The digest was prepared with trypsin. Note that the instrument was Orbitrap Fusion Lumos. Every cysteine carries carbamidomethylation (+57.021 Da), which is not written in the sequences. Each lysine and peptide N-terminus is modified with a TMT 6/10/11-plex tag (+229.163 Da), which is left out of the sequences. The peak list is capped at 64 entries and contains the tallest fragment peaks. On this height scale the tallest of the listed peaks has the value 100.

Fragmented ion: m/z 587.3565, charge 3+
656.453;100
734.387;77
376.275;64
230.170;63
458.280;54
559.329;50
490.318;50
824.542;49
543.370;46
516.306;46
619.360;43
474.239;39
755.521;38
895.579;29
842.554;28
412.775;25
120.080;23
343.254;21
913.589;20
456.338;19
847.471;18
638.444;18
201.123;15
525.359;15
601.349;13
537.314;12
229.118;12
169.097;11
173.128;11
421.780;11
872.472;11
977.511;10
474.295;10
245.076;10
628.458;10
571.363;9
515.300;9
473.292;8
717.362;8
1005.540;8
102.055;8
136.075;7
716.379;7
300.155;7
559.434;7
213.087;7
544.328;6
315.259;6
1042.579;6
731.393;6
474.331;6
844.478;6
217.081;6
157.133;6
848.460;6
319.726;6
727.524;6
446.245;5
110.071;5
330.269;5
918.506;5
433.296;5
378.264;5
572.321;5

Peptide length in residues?
A total of 12 residues.

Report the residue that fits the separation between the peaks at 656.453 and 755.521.
The gap amounts to 99.068; the matching residue is valine (V) at residue mass 99.068.

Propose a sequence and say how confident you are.
* LISLVSALDENK (99%)

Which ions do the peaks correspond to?
ion	m/z
immonium E	102.055
int(IS-CO)	173.128
int(IS)	201.123
int(DE-CO)	217.081
int(LD)	229.118
tag ion	230.170
int(DE)	245.076
int(ALD)	300.155
a(1)	315.259
b(1)	343.254
y(1)	376.275
b(2)	456.338
y(2)-NH3	473.292
y(2)	490.318
b(3)-H2O	525.359
b(3)	543.370
y(3)-H2O	601.349
y(3)	619.360
a(4)	628.458
b(4)-H2O	638.444
b(4)	656.453
y(4)-H2O	716.379
y(4)-NH3	717.362
a(5)	727.524
y(4)	734.387
b(5)	755.521
b(6)-H2O	824.542
b(6)	842.554
y(5)	847.471
b(7)-H2O	895.579
b(7)	913.589
y(6)	918.506
y(7)	1005.540

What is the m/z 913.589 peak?
m/z 913.589: b(7), the first 7 residues (LISLVSA), charge 1+.

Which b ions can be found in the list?
b1, b2, b3, b4, b5, b6 and b7.